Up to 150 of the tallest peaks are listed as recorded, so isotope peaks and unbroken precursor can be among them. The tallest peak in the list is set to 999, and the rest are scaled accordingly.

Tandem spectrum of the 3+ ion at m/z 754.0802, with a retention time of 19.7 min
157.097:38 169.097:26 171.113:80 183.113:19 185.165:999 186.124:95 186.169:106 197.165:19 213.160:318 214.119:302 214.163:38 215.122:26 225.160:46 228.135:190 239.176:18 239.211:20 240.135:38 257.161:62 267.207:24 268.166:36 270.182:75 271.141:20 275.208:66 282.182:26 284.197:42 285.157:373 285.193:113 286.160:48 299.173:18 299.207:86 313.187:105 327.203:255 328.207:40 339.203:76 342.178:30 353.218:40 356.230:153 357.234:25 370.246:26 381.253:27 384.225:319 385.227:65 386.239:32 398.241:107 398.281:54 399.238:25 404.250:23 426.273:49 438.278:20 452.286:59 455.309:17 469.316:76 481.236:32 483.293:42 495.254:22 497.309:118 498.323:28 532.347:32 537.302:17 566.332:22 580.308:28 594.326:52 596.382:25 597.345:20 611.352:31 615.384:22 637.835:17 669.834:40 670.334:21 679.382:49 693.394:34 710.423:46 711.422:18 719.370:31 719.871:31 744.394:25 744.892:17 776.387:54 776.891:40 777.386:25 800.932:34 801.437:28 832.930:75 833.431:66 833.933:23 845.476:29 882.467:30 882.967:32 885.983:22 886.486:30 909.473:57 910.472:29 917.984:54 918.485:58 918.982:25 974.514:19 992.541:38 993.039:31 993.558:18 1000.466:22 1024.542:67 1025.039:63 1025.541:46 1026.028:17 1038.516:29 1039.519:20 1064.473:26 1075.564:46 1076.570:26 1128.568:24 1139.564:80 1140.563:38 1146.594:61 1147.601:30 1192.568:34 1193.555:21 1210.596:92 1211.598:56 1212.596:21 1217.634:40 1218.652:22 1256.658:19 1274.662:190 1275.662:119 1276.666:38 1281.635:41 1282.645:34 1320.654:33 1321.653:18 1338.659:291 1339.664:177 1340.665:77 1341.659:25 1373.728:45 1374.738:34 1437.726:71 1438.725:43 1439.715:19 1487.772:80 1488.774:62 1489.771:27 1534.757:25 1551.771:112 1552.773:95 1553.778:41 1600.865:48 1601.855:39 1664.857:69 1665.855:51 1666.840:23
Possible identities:
1. IVGGVAVINVGAATETEM[Oxidation]KEKK (confidence 99%)
Chemical formula: C97H170N26O33S; Calculated monoisotopic mass: 2259.2144 Da; Precursor error: +1.9 ppm; Explained intensity: 82%; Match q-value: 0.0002; From protein: Chaperonin GroEL (groEL, A0A0K2G9S5); Species: Nitrospira moscoviensis; Observed mass: 2259.219 Da
Explained peaks: 157.097 -> internal VG, 171.113 -> internal VA, 185.165 -> a2, 186.124 -> internal NV-CO, 186.169 -> a2 13C, 213.160 -> b2, 214.119 -> internal NV, 214.163 -> b2 13C, 215.122 -> internal NV 13C, 228.135 -> internal IN, 270.182 -> b3, 271.141 -> internal NVG, 275.208 -> y2, 284.197 -> internal AVI, 285.157 -> internal GGVA, 286.160 -> internal GGVA 13C, 299.173 -> internal VGAA, 299.207 -> a4, 313.187 -> internal VGGV, 327.203 -> b4, 328.207 -> b4 13C, 342.178 -> internal NVGA, 384.225 -> internal INVG, 385.227 -> internal INVG 13C, 386.239 -> y3-H2O, 398.241 -> internal AVIN, 404.250 -> y3, 426.273 -> b5, 469.316 -> a6, 497.309 -> b6, 532.347 -> y4, 596.382 -> b7, 615.384 -> y5-CH4SO, 637.835 -> y12-CH4SO 2+, 669.834 -> y12 2+, 670.334 -> y12 2+ 13C, 679.382 -> y5, 719.370 -> y13 2+, 719.871 -> y13 2+ 13C, 744.394 -> y14-CH4SO 2+, 744.892 -> y14-CH4SO 2+ 13C, 776.387 -> y14 2+, 776.891 -> y14 2+ 13C, 777.386 -> y14 2+ 13C2, 800.932 -> y15-CH4SO 2+, 801.437 -> y15-CH4SO 2+ 13C, 832.930 -> y15 2+, 833.431 -> y15 2+ 13C, 833.933 -> y15 2+ 13C2, 845.476 -> y7-CH4SO, 882.467 -> y16 2+, 882.967 -> y16 2+ 13C, 885.983 -> y17-CH4SO 2+, 886.486 -> y17-CH4SO 2+ 13C, 909.473 -> y7, 910.472 -> y7 13C, 917.984 -> y17 2+, 918.485 -> y17 2+ 13C, 918.982 -> y17 2+ 13C2, 974.514 -> y8-CH4SO, 992.541 -> y20-CH4SO 2+, 993.039 -> y20-CH4SO 2+ 13C, 1024.542 -> y20 2+, 1025.039 -> y20 2+ 13C, 1025.541 -> y20 2+ 13C2, 1038.516 -> y8, 1039.519 -> y8 13C, 1075.564 -> y9-CH4SO, 1076.570 -> y9-CH4SO 13C, 1139.564 -> y9, 1140.563 -> y9 13C, 1210.596 -> y10, 1211.598 -> y10 13C, 1212.596 -> y10 13C2, 1217.634 -> y11-CH4SO, 1274.662 -> y12-CH4SO, 1275.662 -> y12-CH4SO 13C, 1276.666 -> y12-CH4SO 13C2, 1281.635 -> y11, 1282.645 -> y11 13C, 1320.654 -> y12-H2O, 1321.653 -> y12-H2O 13C, 1338.659 -> y12, 1339.664 -> y12 13C, 1340.665 -> y12 13C2, 1341.659 -> y12 13C3, 1373.728 -> y13-CH4SO, 1374.738 -> y13-CH4SO 13C, 1437.726 -> y13, 1438.725 -> y13 13C, 1487.772 -> y14-CH4SO, 1488.774 -> y14-CH4SO 13C, 1489.771 -> y14-CH4SO 13C2, 1534.757 -> y14-NH3, 1551.771 -> y14, 1552.773 -> y14 13C, 1553.778 -> y14 13C2, 1600.865 -> y15-CH4SO, 1601.855 -> y15-CH4SO 13C, 1664.857 -> y15, 1665.855 -> y15 13C

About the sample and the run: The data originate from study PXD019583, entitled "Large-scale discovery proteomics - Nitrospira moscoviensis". Source organism: Nitrospira moscoviensis. The digest was prepared with trypsin. MS used: Q Exactive.